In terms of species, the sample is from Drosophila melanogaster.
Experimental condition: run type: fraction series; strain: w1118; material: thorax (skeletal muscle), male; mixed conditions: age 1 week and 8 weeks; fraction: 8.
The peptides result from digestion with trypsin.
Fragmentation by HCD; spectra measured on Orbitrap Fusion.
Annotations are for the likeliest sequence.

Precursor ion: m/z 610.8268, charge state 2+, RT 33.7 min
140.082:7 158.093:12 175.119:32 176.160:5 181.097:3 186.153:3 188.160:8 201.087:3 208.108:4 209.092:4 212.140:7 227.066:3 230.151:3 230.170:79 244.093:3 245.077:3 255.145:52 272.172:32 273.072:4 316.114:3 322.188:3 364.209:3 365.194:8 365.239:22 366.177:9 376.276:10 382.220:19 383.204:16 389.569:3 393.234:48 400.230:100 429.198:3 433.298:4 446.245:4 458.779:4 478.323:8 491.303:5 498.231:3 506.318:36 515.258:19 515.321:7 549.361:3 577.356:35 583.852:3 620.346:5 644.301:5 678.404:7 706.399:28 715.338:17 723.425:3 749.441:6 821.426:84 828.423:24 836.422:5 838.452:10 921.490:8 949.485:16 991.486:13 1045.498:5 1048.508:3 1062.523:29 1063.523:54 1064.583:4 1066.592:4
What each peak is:
ion	m/z
y_1-NH3	158.093
y_1	175.119
int. AE	201.087
int. ED-H2O	227.066
whole tag	230.170
int. DQ	244.093
int. ED	245.077
y_2-NH3	255.145
y_2	272.172
int. AED	316.114
a_1	365.239
y_3-H2O	382.220
y_3-NH3	383.204
b_1	393.234
y_3	400.230
int. LAED	429.198
a_2	478.323
y_4-NH3	498.231
b_2	506.318
y_4	515.258
a_3	549.361
b_3	577.356
y_5	644.301
a_4	678.404
b_4	706.399
y_6	715.338
b_5	821.426
y_7	828.423
a_6	921.490
b_6	949.485
Top candidate: (tmt)-YLAEDQPR
ID confidence: confident, 99%
Alternative assignments: none
Mods: a TMT 6/10/11-plex tag on the N-terminus
Precursor mass error: -0.8 ppm
Matched intensity: 74%
Backbone bonds with an ion: 7 of 7
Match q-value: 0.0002
Neutral mass: 1219.639 Da